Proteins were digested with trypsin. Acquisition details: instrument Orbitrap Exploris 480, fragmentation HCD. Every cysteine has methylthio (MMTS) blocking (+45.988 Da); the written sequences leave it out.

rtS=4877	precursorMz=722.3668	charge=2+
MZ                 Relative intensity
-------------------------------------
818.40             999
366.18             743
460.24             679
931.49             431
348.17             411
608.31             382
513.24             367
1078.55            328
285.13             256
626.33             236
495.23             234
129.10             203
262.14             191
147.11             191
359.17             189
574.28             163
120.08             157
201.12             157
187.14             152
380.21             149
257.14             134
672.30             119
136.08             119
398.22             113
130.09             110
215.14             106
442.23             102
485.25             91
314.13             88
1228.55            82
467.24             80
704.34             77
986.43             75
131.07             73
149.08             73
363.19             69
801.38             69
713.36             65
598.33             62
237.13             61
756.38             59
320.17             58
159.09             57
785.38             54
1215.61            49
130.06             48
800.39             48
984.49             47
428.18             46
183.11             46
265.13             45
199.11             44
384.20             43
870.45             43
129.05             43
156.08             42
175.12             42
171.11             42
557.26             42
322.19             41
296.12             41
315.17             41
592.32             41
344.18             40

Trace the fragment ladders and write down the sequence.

The precursor ion (m/z 722.3668, charge 2+) has a neutral mass of 1442.719 Da.

y ions read from the C-terminal end; the starting point is water plus a proton (19.018):
y1 147.11: +128.09 = K
y2 262.14: +115.03 = D
y3 363.19: +101.05 = T
y4 460.24: +97.05 = P
y5 574.28: +114.04 = N
y7 818.40: +244.12 = a gap consistent with F + P, or L/I + M
y8 931.49: +113.09 = L/I
y9 1078.55: +147.06 = F
y10 1215.61: +137.06 = H
The gap from the last y ion to the whole peptide (MH+) is 228.12, which corresponds to a gap consistent with D + L/I, or E + V

b series, read from the N-terminus, starting from a proton (1.007):
b? 366.18: +365.17 = a stretch that the mass alone does not identify
b? 513.24: +147.06 = F
b? 626.33: +113.09 = L/I
b? 870.45: +244.12 = a gap consistent with F + P, or L/I + M
b? 984.49: +114.04 = N

Sequence with mass gaps: <gap 228.12>HFL<gap 244.12>NPTDK. L = Leu or Ile.

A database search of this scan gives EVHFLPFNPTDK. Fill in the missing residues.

EV accounts for the 228.12 gap (calc. 228.111).
PF accounts for the 244.12 gap (calc. 244.121).
The whole peptide comes to 1442.719 Da, against 1442.719 measured.

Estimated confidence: very high
Assigned peaks:
* 818.40 = y7
* 366.18 = b3
* 460.24 = y4
* 931.49 = y8
* 348.17 = b3-H2O
* 608.31 = y10++
* 513.24 = b4
* 1078.55 = y9
* 285.13 = internal-HF
* 626.33 = b5
* 495.23 = b4-H2O
* 129.10 = y1-H2O
* 262.14 = y2
* 147.11 = y1
* 359.17 = internal-PFN
* 574.28 = y5
* 120.08 = Imm-F
* 201.12 = a2
* 257.14 = internal-HF-CO
* 672.30 = internal-PFNPTD
* 398.22 = internal-HFL
* 130.09 = y1-NH3
* 442.23 = y4-H2O
* 485.25 = a4
* 314.13 = internal-PTD
* 363.19 = y3
* 801.38 = y7-NH3
* 713.36 = prec-H2O++
* 598.33 = a5
* 237.13 = internal-VH
* 1215.61 = y10
* 800.39 = y7-H2O
* 984.49 = b8
* 428.18 = internal-NPTD
* 199.11 = internal-PT
* 384.20 = internal-VHF
* 870.45 = b7
* 171.11 = internal-PT-CO
* 557.26 = y5-NH3
* 296.12 = internal-PTD-H2O